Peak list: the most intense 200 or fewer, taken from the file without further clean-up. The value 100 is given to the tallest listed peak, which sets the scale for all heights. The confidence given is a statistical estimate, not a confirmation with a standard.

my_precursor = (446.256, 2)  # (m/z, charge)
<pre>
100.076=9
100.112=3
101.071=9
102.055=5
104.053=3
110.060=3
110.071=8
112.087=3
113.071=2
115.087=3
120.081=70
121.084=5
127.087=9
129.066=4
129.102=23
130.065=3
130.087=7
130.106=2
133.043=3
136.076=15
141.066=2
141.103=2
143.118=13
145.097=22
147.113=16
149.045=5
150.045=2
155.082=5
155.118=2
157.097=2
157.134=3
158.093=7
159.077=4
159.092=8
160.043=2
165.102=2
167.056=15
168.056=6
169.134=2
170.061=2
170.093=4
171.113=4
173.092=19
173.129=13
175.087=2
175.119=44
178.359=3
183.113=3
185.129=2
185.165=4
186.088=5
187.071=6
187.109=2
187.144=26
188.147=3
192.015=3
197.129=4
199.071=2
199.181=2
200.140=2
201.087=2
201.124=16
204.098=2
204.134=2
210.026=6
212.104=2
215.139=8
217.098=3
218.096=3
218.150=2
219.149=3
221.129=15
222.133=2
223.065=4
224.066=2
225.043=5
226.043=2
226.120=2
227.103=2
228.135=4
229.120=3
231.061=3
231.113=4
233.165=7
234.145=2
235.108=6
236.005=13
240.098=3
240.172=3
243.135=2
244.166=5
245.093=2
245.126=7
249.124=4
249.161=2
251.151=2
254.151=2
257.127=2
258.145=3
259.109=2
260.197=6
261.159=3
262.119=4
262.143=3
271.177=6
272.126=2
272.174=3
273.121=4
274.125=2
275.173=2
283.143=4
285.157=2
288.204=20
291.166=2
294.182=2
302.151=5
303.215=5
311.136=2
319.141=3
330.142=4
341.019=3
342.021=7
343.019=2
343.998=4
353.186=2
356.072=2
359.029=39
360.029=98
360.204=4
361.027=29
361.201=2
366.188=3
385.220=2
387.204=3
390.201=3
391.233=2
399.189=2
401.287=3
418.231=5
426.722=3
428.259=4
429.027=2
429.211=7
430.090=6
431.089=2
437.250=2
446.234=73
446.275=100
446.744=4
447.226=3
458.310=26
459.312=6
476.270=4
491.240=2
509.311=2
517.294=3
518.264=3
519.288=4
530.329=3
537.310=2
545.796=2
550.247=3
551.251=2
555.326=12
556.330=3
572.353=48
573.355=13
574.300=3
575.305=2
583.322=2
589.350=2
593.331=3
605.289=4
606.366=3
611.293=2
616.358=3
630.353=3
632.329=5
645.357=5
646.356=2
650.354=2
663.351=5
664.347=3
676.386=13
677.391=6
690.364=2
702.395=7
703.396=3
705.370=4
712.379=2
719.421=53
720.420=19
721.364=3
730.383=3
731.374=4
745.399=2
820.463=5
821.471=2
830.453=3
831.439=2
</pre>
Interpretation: ATFNGIIR
Probability: 99%
Mods: none
Chemical formula: C40H66N12O11
Residues the ladder does not order: none
Explained peaks:
| m/z | ion |
|---|---|
| 120.081 | imm. F |
| 719.421 | y6 |
| 572.353 | y5 |
| 175.119 | y1 |
| 458.310 | y4 |
| 145.097 | a2 |
| 288.204 | y2 |
| 173.092 | b2 |
| 720.420 | y6 iso1 |
| 573.355 | y5 iso1 |
| 555.326 | y5-NH3 |
| 702.395 | y6-NH3 |
| 158.093 | y1-NH3 |
| 459.312 | y4 iso1 |
| 271.177 | y2-NH3 |
| 155.082 | b2-H2O |
| 302.151 | b3-H2O |
| 121.084 | imm. F iso1 |
| 820.463 | y7 |
| 703.396 | y6-NH3 iso1 |
| 556.330 | y5-NH3 iso1 |
| 401.287 | y3 |
| 112.087 | imm. R-NH3 |
| 319.141 | int. FNG |
| 285.157 | int. NGI |
| 437.250 | precursor-H2O^2+ |
| 821.471 | y7 iso1 |

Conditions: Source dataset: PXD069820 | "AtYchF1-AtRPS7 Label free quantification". Species: Arabidopsis thaliana. Total protein from 11-day-old whole seedlings, chloroform-methanol precipitation, urea lysis, DTT/iodoacetamide, overnight tryptic digestion, C18 desalting; label-free LC-MS/MS on an Orbitrap Fusion Lumos. Conditions of this sample: material: whole seedlings; time: 11 days old. The protein sample was treated with trypsin for digestion. Acquisition details: instrument Orbitrap Fusion Lumos, fragmentation HCD.